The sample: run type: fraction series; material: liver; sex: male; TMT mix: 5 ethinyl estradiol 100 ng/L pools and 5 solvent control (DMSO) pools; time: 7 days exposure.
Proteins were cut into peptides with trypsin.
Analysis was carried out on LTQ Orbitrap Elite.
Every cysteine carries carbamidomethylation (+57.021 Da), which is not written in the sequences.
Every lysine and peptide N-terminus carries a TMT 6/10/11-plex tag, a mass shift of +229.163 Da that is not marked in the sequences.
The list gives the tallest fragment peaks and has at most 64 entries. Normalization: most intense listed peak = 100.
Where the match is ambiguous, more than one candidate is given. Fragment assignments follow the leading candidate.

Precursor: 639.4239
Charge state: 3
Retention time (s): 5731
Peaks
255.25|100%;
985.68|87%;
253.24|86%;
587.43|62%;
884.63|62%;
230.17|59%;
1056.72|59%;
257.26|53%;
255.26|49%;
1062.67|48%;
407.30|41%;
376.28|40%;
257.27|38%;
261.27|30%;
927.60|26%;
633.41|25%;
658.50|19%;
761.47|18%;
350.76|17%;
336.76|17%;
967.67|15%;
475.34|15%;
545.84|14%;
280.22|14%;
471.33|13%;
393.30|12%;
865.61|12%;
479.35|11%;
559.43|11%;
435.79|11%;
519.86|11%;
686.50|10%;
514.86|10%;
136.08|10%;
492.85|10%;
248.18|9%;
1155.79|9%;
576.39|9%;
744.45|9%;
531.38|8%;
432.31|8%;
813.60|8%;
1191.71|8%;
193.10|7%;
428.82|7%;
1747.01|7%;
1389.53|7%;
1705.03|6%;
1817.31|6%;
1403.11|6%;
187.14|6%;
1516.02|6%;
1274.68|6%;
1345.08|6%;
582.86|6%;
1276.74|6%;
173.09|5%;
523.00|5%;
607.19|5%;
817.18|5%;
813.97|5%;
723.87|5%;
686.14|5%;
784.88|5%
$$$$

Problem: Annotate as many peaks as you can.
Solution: 376.28 y(1); 475.34 y(2); 576.39 y(3); 633.41 y(4); 761.47 y(5); 587.43 b(1); 350.76 b(2)++; 813.60 b(3); 407.30 b(3)++; 884.63 b(4); 985.68 b(5); 1056.72 b(6); 1155.79 b(7); 744.45 y(5)-NH3; 967.67 b(5)-H2O; 519.86 b(6)-H2O++; 559.43 a(1); 230.17 tag ion

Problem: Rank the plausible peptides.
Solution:
* KIIATAVQGTVK - 99%

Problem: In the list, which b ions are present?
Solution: b1, b2, b3, b4, b5, b6 and b7.

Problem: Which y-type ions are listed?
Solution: y1, y2, y3, y4 and y5.

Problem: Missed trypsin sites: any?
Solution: 1; cleavage was missed after K1.